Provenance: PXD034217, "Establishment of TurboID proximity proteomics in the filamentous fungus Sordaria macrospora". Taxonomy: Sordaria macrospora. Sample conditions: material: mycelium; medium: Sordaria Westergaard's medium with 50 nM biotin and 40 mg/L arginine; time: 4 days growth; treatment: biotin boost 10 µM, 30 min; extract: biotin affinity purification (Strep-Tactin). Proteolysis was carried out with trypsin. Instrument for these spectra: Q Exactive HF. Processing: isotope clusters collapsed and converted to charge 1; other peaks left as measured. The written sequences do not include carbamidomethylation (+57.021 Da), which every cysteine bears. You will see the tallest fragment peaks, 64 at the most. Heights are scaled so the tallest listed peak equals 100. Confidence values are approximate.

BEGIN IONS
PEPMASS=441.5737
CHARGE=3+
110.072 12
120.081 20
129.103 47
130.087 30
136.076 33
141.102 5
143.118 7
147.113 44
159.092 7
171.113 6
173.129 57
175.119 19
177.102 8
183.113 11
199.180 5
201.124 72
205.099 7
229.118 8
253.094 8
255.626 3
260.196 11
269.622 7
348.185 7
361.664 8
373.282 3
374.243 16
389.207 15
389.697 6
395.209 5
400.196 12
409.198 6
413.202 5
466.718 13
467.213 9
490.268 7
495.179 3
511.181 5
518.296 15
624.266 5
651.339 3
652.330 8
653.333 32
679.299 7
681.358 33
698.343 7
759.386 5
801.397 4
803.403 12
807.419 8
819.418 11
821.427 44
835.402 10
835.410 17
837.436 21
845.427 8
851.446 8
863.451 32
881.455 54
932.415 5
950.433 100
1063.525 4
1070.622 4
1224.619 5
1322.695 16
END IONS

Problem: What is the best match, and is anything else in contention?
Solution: DHREPSLDIIK (confidence 99%)

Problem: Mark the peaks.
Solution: 110.072 [imm(H)] | 129.103 [y1-H2O] | 130.087 [y1-NH3] | 147.113 [y1] | 205.099 [b3^2+] | 253.094 [b2] | 260.196 [y2] | 269.622 [b4^2+] | 361.664 [b6^2+] | 373.282 [y3] | 409.198 [b3] | 413.202 [int(PSLD)] | 466.718 [b8-H2O^2+] | 467.213 [b8-NH3^2+] | 835.402 [b7] | 932.415 [b8-H2O] | 950.433 [b8] | 1063.525 [b9] | 1070.622 [y9]

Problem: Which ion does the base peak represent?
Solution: m/z 950.433 is labelled b8, which refers to the first 8 residues (DHREPSLD), charge 1+.